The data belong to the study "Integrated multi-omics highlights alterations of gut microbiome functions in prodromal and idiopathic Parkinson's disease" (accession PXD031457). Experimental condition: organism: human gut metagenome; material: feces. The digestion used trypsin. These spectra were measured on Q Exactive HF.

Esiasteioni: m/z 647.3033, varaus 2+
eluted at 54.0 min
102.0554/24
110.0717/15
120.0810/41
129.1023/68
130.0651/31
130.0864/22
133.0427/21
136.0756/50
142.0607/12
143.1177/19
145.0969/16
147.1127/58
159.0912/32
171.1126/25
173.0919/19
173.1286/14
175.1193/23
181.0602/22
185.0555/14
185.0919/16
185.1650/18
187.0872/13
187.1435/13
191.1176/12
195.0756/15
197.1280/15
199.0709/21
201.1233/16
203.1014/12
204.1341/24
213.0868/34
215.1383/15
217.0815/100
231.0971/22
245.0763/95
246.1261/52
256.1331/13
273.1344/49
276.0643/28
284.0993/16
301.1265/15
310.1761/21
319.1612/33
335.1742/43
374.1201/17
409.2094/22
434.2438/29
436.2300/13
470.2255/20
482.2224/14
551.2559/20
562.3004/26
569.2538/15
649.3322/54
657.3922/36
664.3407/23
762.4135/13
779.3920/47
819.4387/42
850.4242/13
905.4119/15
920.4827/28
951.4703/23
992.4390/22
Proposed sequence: DEETGLSGAVGMK, very strong
Mods: none
Theoretical neutral mass: 1292.5918 Da
Error: +0.2 ppm
Share of listed intensity explained: 36%
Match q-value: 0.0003
Peak identities: 147.1127 [y1 +K], 335.1742 [y3 +GM], 434.2438 [y4 +V], 562.3004 [y6 +GA], 649.3322 [y7 +S], 762.4135 [y8 +L], 819.4387 [y9 +G], 920.4827 [y10 +T], 245.0763 [b2 +DE], 374.1201 [b3 +E], 129.1023 [y1-18], 130.0864 [y1-17], 217.0815 [a2], 102.0554 [imm. E]